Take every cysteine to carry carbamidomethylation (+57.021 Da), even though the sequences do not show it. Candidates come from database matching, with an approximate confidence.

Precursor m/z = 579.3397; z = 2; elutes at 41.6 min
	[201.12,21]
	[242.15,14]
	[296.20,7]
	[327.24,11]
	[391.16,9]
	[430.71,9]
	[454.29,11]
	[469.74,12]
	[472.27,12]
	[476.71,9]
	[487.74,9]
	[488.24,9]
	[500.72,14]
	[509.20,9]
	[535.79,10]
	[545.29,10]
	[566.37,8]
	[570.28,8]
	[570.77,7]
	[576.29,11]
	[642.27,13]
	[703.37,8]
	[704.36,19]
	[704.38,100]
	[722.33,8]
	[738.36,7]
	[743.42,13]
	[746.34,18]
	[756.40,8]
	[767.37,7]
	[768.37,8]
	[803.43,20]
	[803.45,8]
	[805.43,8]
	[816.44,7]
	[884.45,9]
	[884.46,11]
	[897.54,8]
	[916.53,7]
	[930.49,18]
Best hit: VAALVPMTTVR
P(correct): 90%
Modifications: none | Molecular formula: C51H92N14O14S | Calculated monoisotopic mass: 1156.6638 Da | Error: +0.9 ppm | Bond coverage: 3 of 10 | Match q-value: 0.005 | Protein: Cyclodeaminase/cyclohydrolase domain-containing protein (NEF87_002880, A0ABY6HT52) | Protein positions: 116-126 | Organism: Candidatus Lokiarchaeum | Residues the ladder does not order: V1-A3, P6-R11
Fragment matches: 704.38: y6, 803.45: y7, 916.53: y8, 242.15: b3

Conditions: In terms of species, the sample is from Candidatus Lokiarchaeum ossiferum. The sample: material: formaldehyde-crosslinked cell lysate; treatment: anti-Lokiactin antibody pull-down; extract: immunoprecipitation, on-bead digest. The proteins were cleaved with trypsin. Analysis was carried out on timsTOF HT.